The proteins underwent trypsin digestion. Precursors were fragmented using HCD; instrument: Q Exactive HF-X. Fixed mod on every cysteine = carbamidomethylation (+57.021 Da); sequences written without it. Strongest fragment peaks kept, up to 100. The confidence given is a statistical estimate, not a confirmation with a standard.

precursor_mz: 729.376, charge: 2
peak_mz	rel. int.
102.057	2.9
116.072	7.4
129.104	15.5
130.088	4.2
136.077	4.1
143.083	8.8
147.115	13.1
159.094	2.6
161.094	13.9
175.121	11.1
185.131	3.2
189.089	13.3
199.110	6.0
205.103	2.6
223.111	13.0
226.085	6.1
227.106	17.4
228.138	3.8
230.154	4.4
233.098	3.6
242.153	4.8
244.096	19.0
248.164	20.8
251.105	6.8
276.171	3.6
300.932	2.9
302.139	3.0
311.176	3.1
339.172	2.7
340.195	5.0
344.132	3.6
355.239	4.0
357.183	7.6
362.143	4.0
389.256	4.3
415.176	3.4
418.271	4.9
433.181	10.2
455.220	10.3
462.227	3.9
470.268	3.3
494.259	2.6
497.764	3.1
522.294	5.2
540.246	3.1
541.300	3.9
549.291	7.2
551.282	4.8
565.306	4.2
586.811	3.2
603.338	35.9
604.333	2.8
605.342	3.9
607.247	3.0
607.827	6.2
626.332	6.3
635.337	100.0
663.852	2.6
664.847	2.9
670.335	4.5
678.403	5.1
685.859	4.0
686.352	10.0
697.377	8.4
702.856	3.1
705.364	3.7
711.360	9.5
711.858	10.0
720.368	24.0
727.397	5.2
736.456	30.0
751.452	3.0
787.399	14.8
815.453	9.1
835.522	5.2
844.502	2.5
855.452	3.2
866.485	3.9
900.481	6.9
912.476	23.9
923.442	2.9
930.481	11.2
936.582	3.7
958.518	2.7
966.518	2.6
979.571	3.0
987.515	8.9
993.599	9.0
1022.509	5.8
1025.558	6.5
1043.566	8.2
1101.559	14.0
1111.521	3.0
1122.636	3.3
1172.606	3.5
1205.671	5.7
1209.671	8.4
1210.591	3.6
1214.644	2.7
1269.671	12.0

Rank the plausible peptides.
STPELDHLM[Oxidation]AVTK
Conf.: high
Competing matches: n/a

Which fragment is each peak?
| m/z | ion |
|---|---|
| 102.057 | immonium E |
| 129.104 | y(1)-H2O |
| 130.088 | y(1)-NH3 |
| 147.115 | y(1) |
| 161.094 | a(2) |
| 189.089 | b(2) |
| 230.154 | y(2)-H2O |
| 248.164 | y(2) |
| 418.271 | y(4) |
| 455.220 | internal PELD |
| 522.294 | y(9)^2 |
| 565.306 | y(5) |
| 586.811 | y(10)^2 |
| 603.338 | y(11)-CH4SO^2 |
| 626.332 | y(11)-H2O^2 |
| 635.337 | y(11)^2 |
| 685.859 | y(12)^2 |
| 697.377 | p-CH4SO^2 |
| 705.364 | internal PELDHL |
| 720.368 | p-H2O^2 |
| 751.452 | y(7)-CH4SO |
| 815.453 | y(7) |
| 866.485 | y(8)-CH4SO |
| 912.476 | y(8)-H2O |
| 930.481 | y(8) |
| 979.571 | y(9)-CH4SO |
| 1025.558 | y(9)-H2O |
| 1043.566 | y(9) |
| 1111.521 | b(10) |
| 1172.606 | y(10) |
| 1205.671 | y(11)-CH4SO |
| 1210.591 | b(11) |
| 1269.671 | y(11) |

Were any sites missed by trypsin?
It has none.

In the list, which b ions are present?
b2, b10 and b11.